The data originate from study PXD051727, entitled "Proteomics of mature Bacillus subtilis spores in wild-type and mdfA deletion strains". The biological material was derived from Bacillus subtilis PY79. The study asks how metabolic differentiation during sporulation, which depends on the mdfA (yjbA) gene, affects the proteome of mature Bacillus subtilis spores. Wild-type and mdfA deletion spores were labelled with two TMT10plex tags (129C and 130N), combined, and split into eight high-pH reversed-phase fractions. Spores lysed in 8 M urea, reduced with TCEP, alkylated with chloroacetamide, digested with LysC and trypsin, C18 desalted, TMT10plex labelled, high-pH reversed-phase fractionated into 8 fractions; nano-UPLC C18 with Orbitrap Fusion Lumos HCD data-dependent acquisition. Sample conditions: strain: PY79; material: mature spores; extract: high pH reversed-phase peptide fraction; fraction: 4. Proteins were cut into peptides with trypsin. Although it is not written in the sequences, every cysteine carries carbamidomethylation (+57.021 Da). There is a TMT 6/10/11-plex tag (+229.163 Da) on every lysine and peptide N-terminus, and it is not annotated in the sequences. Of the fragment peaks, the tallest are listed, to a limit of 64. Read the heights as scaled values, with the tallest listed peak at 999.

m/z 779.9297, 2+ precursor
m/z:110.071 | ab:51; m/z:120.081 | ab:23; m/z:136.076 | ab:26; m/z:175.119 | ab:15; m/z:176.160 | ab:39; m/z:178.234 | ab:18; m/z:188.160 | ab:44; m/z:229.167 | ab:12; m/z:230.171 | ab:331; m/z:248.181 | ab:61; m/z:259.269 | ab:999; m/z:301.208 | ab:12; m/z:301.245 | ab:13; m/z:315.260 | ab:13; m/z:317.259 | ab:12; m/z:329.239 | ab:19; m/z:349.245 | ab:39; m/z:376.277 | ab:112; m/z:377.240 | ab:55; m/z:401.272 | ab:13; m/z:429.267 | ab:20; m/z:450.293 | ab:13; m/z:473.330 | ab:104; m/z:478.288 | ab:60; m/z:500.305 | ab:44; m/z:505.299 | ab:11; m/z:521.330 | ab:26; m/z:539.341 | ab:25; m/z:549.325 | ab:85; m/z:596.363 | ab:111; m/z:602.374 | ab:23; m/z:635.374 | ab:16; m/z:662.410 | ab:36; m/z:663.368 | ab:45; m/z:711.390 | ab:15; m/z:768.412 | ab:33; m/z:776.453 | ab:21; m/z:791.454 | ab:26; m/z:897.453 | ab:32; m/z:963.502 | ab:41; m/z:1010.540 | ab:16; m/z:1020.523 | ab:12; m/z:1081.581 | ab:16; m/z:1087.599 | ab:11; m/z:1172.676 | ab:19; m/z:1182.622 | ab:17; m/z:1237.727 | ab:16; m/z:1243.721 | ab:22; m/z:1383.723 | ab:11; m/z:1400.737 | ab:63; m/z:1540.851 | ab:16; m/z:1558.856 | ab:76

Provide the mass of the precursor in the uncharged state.
1557.845 Da, which is the difference m/z − 1.00728 multiplied by 2.

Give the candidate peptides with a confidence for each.
FTAIEGDGYK, high

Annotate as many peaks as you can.
- 120.081: immonium F
- 136.076: immonium Y
- 230.171: intact tag
- 349.245: a1
- 376.277: y1
- 377.240: b1
- 450.293: a2
- 478.288: b2
- 521.330: a3
- 539.341: y2
- 549.325: b3
- 596.363: y3
- 662.410: b4
- 711.390: y4
- 768.412: y5
- 791.454: b5
- 897.453: y6
- 963.502: b7
- 1010.540: y7
- 1020.523: b8
- 1081.581: y8
- 1182.622: y9
- 1558.856: p

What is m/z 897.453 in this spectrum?
m/z 897.453 is labelled y6, which refers to the last 6 residues (EGDGYK), charge 1+.

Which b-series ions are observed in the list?
b1, b2, b3, b4, b5, b7 and b8.